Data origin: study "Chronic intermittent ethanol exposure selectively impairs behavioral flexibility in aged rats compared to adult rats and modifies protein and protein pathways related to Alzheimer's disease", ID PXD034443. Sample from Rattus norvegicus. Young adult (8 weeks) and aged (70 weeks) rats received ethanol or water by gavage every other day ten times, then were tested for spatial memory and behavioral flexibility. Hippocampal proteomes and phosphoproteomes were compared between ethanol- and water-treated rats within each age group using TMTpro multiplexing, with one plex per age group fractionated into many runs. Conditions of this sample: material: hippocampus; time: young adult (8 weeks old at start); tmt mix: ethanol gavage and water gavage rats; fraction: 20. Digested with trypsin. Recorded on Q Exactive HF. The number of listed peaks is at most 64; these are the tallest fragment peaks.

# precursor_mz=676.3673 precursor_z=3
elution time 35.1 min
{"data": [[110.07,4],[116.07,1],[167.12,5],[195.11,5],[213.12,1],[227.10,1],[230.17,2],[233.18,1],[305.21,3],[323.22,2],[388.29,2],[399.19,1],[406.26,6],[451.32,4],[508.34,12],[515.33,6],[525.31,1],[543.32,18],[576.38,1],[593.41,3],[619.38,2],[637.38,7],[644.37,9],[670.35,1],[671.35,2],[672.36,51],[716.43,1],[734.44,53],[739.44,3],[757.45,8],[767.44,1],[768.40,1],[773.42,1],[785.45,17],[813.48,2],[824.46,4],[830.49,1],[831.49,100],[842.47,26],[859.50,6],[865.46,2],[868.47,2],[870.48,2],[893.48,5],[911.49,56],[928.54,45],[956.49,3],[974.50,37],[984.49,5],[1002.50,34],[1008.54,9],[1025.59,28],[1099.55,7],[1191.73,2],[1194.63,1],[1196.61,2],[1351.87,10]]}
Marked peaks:
* 451.32 = y1
* 508.34 = y2
* 637.38 = y3
* 734.44 = y4
* 831.49 = y5
* 928.54 = y6
* 1025.59 = y7
* 406.26 = b1
* 543.32 = b2
* 672.36 = b3
* 785.45 = b4
* 842.47 = b5
* 1002.50 = b6
* 1099.55 = b7
* 1196.61 = b8
* 619.38 = y3-H2O
* 716.43 = y4-H2O
* 813.48 = y5-H2O
* 525.31 = b2-H2O
* 767.44 = b4-H2O
* 824.46 = b5-H2O
* 984.49 = b6-H2O
* 515.33 = a2
* 644.37 = a3
* 757.45 = a4
* 974.50 = a6
* 167.12 = int PP-CO
* 195.11 = int PP
* 227.10 = int PE
* 110.07 = H immonium
* 305.21 = intact tag
Candidate: [TMTpro]-THEIGC[Carbamidomethyl]PPPPEGK[TMTpro] [very strong, 99%]
Mods: a TMTpro tag on the N-terminus, carbamidomethylation on C6 and a TMTpro tag on K13
Formula: C77[13C]14H145N19[15N]4O26S
Calculated mass: 2026.0803 Da
Error: -0.1 ppm
Intensity explained: 80%
Bond coverage: 12 of 12